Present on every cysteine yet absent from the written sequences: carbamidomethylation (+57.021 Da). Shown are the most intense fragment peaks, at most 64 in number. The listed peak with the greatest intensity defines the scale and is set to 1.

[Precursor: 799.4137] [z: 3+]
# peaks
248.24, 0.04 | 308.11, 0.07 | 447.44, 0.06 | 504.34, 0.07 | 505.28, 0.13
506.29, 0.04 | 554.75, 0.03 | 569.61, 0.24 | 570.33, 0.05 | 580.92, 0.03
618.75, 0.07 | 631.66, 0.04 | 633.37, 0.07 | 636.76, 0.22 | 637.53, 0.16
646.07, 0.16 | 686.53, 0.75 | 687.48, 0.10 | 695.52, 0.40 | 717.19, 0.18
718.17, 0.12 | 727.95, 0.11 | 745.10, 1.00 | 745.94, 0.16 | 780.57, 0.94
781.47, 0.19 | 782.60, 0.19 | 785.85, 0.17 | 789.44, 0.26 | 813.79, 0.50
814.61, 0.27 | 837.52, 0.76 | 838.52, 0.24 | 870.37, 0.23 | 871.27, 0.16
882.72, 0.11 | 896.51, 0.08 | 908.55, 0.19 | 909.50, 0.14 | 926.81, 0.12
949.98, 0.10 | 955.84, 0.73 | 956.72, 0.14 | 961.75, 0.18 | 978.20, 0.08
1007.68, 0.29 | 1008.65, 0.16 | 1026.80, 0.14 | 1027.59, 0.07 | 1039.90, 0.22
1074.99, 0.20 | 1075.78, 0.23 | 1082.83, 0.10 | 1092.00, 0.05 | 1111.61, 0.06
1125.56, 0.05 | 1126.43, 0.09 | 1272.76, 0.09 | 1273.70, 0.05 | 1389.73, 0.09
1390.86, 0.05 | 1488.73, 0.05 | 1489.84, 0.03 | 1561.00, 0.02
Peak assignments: no ion series assigned
Call: unassigned
Precursor neutral mass: 2395.219 Da

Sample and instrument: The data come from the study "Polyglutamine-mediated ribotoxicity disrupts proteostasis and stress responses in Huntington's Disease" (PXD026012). Species in the dataset: Homo sapiens and Mus musculus. Sample details: method: CID, ion trap MS/MS peak list (MaxQuant). enzyme=trypsin. Fragment tolerance: 0.5 m/z.